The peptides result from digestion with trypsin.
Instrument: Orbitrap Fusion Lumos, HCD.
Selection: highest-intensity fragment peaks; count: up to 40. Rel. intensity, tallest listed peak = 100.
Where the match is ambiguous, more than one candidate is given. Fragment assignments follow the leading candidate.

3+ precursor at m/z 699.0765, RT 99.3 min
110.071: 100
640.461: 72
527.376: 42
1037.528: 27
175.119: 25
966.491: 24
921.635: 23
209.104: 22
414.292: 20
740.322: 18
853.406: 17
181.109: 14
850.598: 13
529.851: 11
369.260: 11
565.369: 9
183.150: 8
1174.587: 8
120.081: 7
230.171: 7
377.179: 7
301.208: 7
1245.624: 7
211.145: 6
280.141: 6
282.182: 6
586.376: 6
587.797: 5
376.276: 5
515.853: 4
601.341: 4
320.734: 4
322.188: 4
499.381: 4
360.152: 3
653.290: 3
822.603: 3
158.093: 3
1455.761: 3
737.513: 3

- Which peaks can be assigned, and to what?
  y1+ 175.12, y3+ 377.18, y5+ 653.29, y6+ 740.32, y7+ 853.41, y8+ 966.49, y9+ 1037.53, y10+ 1174.59, y10++ 587.80, y11+ 1245.62, y13+ 1455.76, b1+ 301.21, b2+ 414.29, b3+ 527.38, b4+ 640.46, b5+ 737.51, b6+ 850.60, b7+ 921.64, b8++ 529.85, b9++ 565.37, y1-NH3+ 158.09, y3-NH3+ 360.15, a3+ 499.38, a6+ 822.60, internal-AH-CO 181.11, internal-LP-CO 183.15, internal-AH 209.10, internal-LP 211.15, internal-AHA 280.14, internal-PIA 282.18, internal-IAH 322.19, imm(H) 110.07, imm(F) 120.08, cleaved tag 230.17

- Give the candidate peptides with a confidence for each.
  [TMT6plex]-ALILPIAHALISFESDR (prob. 0.99)

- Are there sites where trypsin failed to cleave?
  None were missed.

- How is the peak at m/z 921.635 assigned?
  The signal at m/z 921.635 is annotated b7+: the first 7 residues (ALILPIA), charge 1+.

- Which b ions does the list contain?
  b1, b2, b3, b4, b5, b6, b7, b8 and b9.